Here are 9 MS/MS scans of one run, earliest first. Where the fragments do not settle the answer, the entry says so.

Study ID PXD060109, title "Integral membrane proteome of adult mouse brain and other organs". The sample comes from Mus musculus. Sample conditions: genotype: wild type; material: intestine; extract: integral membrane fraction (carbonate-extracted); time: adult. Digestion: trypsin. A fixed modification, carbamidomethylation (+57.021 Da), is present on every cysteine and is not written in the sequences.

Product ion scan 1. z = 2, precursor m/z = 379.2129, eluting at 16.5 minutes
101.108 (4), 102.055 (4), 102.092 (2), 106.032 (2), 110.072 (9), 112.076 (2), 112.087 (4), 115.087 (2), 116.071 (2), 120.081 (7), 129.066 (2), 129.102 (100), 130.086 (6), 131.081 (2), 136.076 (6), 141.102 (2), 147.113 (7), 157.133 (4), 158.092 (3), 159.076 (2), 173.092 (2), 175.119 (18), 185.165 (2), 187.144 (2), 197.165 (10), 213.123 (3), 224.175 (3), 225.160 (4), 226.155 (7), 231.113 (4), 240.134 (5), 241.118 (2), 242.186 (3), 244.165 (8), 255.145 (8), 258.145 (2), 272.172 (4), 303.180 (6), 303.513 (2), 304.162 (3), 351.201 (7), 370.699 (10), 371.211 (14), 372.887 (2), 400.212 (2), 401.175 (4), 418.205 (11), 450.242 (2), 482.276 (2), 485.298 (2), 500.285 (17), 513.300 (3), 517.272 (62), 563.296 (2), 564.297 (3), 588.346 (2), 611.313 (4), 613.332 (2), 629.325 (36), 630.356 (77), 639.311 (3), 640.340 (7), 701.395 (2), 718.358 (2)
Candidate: KSPSNPK 0.50; alternatively GASGGALPK 0.25; alternatively TGVEVPR 0.05
The evidence is split between these peptides.
Fragment ions (top candidate): a_1 101.11, y_1-H2O 129.10, y_1-NH3 130.09, y_1 147.11, y_2-H2O 226.16, y_2 244.17, p-NH3 2+ 370.70, b_6 611.31, y_6 629.33

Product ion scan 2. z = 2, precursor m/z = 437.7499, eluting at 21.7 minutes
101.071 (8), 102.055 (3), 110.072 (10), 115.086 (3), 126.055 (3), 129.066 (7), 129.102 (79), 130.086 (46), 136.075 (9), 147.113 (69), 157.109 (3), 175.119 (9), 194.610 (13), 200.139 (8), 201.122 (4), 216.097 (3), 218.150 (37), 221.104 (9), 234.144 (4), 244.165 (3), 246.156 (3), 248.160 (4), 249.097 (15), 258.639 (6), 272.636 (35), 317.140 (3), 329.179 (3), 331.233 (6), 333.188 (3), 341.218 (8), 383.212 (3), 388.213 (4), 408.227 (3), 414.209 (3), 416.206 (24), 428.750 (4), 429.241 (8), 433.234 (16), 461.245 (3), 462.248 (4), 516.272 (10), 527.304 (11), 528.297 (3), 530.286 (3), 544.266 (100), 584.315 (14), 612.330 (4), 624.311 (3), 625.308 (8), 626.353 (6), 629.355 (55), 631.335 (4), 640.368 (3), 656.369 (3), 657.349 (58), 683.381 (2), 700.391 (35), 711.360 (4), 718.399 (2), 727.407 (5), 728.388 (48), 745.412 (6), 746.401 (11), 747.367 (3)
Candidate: RCVQIAK 0.99
Modifications: only the fixed ones | Monoisotopic mass: 873.4855 Da | Backbone bonds with an ion: 5 of 6
Fragment ions: imm. Q 101.07, y_1-H2O 129.10, y_1-NH3 130.09, y_1 147.11, y_2-H2O 200.14, y_2-NH3 201.12, y_2 218.15, b_4 2+ 272.64, b_2 317.14, b_5 2+ 329.18, y_3 331.23, internal VQI 341.22, a_3 388.21, b_3 416.21, a_4 516.27, b_4 544.27, a_5 629.36, b_5 657.35, a_6 700.39, b_6-NH3 711.36, b_6 728.39

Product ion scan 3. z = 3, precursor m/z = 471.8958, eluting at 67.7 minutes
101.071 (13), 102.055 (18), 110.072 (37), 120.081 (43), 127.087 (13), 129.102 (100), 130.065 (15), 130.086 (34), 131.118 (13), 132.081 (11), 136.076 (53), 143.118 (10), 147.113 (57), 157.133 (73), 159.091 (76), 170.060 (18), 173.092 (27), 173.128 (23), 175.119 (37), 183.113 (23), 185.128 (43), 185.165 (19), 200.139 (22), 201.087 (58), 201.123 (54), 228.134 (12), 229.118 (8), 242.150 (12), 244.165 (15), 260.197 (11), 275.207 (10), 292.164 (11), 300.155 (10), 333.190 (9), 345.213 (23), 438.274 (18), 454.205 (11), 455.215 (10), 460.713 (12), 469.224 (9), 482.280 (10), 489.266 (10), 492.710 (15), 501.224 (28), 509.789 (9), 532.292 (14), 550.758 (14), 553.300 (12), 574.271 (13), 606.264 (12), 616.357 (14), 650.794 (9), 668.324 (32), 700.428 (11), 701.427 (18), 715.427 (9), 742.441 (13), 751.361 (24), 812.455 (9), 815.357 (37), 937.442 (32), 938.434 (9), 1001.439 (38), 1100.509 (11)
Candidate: LAEVWM[Oxidation]DDYKK 0.99
Modifications: oxidation on M6 | Monoisotopic mass: 1412.6646 Da | Backbone bonds with an ion: 10 of 10
Fragment ions: imm. E 102.06, y_1-H2O 129.10, y_1-NH3 130.09, imm. Y 136.08, y_1 147.11, a_2 157.13, imm. W 159.09, b_2 185.13, y_2 275.21, internal AEV 300.16, y_3 438.27, y_7-CH4SO 2+ 469.22, y_7-NH3 2+ 492.71, y_7 2+ 501.22, y_8 2+ 550.76, y_4 553.30, y_10 2+ 650.79, y_5 668.32, y_6-CH4SO 751.36, y_6 815.36, y_7-CH4SO 937.44, y_7 1001.44, y_8 1100.51

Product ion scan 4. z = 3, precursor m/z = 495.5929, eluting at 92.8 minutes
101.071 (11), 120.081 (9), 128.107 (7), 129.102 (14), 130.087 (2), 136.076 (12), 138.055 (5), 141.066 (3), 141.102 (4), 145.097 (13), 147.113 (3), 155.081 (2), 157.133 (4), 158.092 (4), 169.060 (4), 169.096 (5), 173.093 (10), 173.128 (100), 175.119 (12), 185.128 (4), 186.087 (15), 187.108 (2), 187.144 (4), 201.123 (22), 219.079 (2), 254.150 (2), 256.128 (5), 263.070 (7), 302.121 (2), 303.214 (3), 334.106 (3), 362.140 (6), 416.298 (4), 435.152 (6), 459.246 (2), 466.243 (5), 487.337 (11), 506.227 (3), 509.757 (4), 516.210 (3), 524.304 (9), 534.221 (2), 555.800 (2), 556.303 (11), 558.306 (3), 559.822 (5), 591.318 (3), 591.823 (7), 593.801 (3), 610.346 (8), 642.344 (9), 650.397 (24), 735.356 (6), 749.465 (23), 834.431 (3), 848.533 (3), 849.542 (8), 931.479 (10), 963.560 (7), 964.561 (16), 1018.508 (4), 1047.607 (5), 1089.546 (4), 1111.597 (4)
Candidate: ANLPASPVFEHFR 0.99
Modifications: none | Monoisotopic mass: 1483.7572 Da | Backbone bonds with an ion: 9 of 12
Fragment ions: imm. F 120.08, a_2 158.09, b_2-NH3 169.06, y_1 175.12, b_2 186.09, y_3 459.25, y_7 2+ 466.24, y_8 2+ 509.76, y_10 2+ 593.80, y_5 735.36, y_6 834.43, y_7 931.48, y_8 1018.51, y_9 1089.55
Likely also present: TVTAM[Oxidation]DVVYALKR, 3+, precursor 494.94. Ions: b_2 201.12, y_2 303.21, y_3 416.30, y_4 487.34, y_5 650.40, y_6 749.47, y_7 848.53, y_8 963.56

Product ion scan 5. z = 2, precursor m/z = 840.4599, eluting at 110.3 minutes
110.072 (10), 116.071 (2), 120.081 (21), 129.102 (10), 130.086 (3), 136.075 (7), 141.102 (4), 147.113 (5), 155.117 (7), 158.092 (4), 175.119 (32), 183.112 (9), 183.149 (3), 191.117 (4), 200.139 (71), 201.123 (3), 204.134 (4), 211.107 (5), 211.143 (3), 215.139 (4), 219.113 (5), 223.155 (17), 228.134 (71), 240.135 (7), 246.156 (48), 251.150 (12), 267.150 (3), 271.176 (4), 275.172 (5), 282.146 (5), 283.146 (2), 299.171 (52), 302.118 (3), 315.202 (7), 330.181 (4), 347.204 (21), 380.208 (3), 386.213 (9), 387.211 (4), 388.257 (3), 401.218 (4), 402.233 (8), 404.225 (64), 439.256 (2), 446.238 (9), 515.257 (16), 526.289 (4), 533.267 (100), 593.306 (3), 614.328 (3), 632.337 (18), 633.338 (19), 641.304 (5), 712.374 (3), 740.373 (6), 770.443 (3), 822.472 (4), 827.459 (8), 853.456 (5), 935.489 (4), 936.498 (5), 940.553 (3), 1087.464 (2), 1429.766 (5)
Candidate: HIFDQVIGPEGVLAGK 0.99
Modifications: none | Monoisotopic mass: 1678.9043 Da | Backbone bonds with an ion: 9 of 15
Fragment ions: imm. H 110.07, imm. F 120.08, y_1-H2O 129.10, y_1-NH3 130.09, y_1 147.11, y_2 204.13, a_2 223.16, b_2 251.15, y_3 275.17, b_3-H2O 380.21, y_4 388.26, y_13-NH3 2+ 633.34, b_5 641.30, a_6 712.37, b_6 740.37, y_8 770.44, y_9 827.46, b_7 853.46, y_10 940.55, y_14 1429.77

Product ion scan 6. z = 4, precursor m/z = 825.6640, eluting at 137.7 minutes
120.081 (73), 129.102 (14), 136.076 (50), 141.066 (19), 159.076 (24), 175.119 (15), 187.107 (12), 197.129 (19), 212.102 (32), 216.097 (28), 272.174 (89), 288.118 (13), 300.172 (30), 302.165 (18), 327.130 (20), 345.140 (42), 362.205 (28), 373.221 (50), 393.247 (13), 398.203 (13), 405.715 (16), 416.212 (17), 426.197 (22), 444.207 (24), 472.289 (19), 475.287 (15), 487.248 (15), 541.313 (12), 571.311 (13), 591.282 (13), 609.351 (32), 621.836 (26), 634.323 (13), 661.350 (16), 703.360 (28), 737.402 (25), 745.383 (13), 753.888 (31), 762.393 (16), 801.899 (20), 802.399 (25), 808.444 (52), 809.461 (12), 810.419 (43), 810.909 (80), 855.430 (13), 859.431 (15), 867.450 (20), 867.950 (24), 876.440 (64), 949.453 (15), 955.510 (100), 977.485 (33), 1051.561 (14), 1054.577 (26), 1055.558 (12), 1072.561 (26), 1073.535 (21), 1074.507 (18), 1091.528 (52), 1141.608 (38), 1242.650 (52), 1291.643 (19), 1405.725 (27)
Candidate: VLPMFPIDDVFLGM[Oxidation]CLQQQGLAPGTHSGVR 0.35; alternatively VLPM[Oxidation]FPIDDVFLGMCLQQQGLAPGTHSGVR 0.25
These differ only in where the modification sits.
Fragment ions (top candidate): imm. F 120.08, y_1 175.12, y_8 2+ 405.72, y_8 810.42, y_11 1051.56
Likely also present: WILQMGFPVITVNTNTGEISQK, 3+, precursor 826.10. Ions: b_2 300.17, y_3 362.21, y_4 475.29, b_4 541.31, y_6 661.35, b_7 876.44, y_9 977.49, b_9 1072.56, y_10 1091.53, y_12 1291.64

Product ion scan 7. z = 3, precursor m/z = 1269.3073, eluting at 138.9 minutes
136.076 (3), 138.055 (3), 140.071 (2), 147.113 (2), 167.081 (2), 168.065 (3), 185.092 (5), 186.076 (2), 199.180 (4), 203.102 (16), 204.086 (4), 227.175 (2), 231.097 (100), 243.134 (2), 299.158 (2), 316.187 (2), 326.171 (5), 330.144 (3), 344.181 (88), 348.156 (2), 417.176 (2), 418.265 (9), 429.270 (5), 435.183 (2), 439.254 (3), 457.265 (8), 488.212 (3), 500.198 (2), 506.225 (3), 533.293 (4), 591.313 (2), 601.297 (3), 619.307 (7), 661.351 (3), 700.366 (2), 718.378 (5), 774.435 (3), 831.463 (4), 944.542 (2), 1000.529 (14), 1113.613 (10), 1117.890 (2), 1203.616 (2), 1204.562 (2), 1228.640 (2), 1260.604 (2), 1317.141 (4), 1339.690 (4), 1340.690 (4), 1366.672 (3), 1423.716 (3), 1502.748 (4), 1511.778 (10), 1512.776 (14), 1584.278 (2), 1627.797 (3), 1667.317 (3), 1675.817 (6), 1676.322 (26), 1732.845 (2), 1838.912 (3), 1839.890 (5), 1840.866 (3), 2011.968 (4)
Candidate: TELLPSYSALVLIEEHPEGTDPWDLPELQDTGIK 0.90
Modifications: none | Monoisotopic mass: 3804.8986 Da | Backbone bonds with an ion: 12 of 33
Fragment ions: imm. Y 136.08, y_1 147.11, internal PS-H2O 167.08, internal PS 185.09, internal LL-CO 199.18, a_2 203.10, internal LL 227.18, b_2 231.10, internal EL 243.13, a_3 316.19, b_3-H2O 326.17, internal PSY-H2O 330.14, b_3 344.18, internal PSY 348.16, y_4 418.27, a_4 429.27, b_4-H2O 439.25, b_4 457.27, internal PEGTD 500.20, internal PSYSA 506.23, y_5 533.29, internal PSYSAL 619.31, y_6 661.35, y_7 774.44, y_9 1000.53, y_10 1113.61, y_11 1228.64, y_13 1511.78, y_13 M+1 1512.78

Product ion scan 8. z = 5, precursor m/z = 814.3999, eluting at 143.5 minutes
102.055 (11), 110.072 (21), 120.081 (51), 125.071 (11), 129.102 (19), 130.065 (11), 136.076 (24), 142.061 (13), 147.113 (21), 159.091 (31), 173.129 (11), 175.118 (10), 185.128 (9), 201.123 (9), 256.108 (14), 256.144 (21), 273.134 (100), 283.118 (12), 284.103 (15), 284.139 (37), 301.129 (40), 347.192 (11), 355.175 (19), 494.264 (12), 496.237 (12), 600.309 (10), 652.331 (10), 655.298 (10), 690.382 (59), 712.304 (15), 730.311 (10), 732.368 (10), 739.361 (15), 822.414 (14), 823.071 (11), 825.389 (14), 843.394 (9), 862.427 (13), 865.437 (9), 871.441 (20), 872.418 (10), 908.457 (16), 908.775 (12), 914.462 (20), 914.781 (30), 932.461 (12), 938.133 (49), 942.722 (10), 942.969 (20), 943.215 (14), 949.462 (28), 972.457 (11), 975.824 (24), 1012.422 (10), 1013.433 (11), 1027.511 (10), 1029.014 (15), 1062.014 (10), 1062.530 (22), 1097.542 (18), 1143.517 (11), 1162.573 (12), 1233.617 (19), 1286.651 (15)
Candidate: NWPWASGGSSILAEFGTLHLEFMHLSHLSGDPVFAEK 0.99
Modifications: none | Monoisotopic mass: 4066.9676 Da | Backbone bonds with an ion: 19 of 36
Fragment ions: imm. E 102.06, imm. H 110.07, imm. F 120.08, y_1-H2O 129.10, y_1 147.11, imm. W 159.09, internal SI-CO 173.13, internal LA 185.13, internal SI 201.12, internal WP-CO 256.14, a_2 273.13, b_2-H2O 283.12, b_2-NH3 284.10, internal WP 284.14, b_2 301.13, y_3 347.19, internal PWA 355.18, y_4 494.26, y_11 2+ 600.31, b_5 655.30, y_6 690.38, y_22 3+ 822.41, y_8 862.43, y_23 3+ 871.44, y_24 3+ 914.46, y_25 3+ 938.13, y_9 949.46, y_17 2+ 972.46, y_26 3+ 975.82, b_10-H2O 1012.42, b_10-H2O M+1 1013.43, y_18 2+ 1029.01, y_10 1062.53, y_19 2+ 1097.54, b_11 1143.52, y_12 1286.65

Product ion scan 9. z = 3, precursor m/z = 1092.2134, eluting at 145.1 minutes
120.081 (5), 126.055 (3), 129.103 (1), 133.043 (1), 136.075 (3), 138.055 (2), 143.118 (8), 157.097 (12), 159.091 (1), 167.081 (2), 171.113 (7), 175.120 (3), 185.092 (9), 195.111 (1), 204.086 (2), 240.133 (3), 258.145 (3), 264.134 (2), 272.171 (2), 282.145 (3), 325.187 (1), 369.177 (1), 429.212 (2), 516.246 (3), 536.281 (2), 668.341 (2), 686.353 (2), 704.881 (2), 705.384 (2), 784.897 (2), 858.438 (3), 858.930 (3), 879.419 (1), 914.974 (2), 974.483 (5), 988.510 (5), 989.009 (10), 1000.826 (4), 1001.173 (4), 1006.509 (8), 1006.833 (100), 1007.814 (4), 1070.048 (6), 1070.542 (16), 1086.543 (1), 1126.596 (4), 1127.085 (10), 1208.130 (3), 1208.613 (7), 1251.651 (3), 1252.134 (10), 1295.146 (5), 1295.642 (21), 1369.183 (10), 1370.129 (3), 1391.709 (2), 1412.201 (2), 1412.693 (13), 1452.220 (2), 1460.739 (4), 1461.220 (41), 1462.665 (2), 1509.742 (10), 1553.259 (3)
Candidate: GISPPSFSSYLYFLFCPTLIYRETYPR 0.99
Modifications: only the fixed ones | Monoisotopic mass: 3273.6209 Da | Backbone bonds with an ion: 17 of 26
Fragment ions: imm. F 120.08, imm. C(cam) 133.04, imm. Y 136.08, a_2 143.12, b_2 171.11, y_1 175.12, b_3-H2O 240.13, b_3 258.15, internal SPP-H2O 264.13, y_2 272.17, internal SPP 282.15, internal SPPS 369.18, internal PPSF 429.21, internal PPSFS 516.25, y_4 536.28, b_7-H2O 668.34, b_7 686.35, y_11 2+ 704.88, y_11 2+ M+1 705.38, y_12 2+ 784.90, y_13 2+ 858.44, y_14 2+ 914.97, y_15 2+ 988.51, y_15 2+ M+1 989.01, y_24 3+ 1006.51, y_16 2+ 1070.05, p-NH3 3+ 1086.54, y_17 2+ 1126.60, y_18 2+ 1208.13, y_19 2+ 1251.65, y_20 2+ 1295.15, y_11-NH3 1391.71, y_22 2+ 1412.20, y_23-NH3 2+ 1452.22, y_23 2+ 1460.74